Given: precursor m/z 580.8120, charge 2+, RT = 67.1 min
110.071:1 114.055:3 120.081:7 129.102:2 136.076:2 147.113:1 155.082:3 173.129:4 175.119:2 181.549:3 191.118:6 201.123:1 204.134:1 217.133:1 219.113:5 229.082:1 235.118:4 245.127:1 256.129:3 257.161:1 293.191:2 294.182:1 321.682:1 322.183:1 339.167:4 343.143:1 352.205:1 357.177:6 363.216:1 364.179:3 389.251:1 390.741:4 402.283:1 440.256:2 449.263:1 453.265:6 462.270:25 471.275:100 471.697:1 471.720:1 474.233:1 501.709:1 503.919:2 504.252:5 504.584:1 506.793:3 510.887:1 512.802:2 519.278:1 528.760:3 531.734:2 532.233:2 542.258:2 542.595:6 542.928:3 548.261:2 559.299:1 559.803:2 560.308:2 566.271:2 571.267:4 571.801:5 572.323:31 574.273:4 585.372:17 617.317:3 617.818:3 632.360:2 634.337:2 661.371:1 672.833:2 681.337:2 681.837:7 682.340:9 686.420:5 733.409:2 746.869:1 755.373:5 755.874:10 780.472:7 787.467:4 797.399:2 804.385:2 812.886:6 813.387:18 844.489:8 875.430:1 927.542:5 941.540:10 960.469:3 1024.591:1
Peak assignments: y(1) +K = 147.113; y(4) +D[Carbamidomethyl]VT = 519.278; y(5) +L = 632.360; y(6) +T = 733.409; b(3) +QDL = 357.177; y(1)-H2O = 129.102; b(3)-H2O = 339.167; parent-H2O++ = 571.801
Match: QDLATLD[Carbamidomethyl]VTK 35%
Measured neutral mass: 1159.609 Da

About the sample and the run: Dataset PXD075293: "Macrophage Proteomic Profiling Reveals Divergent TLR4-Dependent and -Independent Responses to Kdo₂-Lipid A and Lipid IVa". The sample analysed here came from Mus musculus. Sample conditions: strain: immortalized bone-marrow-derived macrophages (iBMDM); material: cells; genotype: wild type; treatment: Pam3CSK4 priming then transfected Kdo2-lipid A (double stimulation); time: 6 h priming then 24 h transfection. Proteins were cut into peptides with trypsin. For these measurements the instrument was LTQ Orbitrap Elite and fragmentation was done by HCD.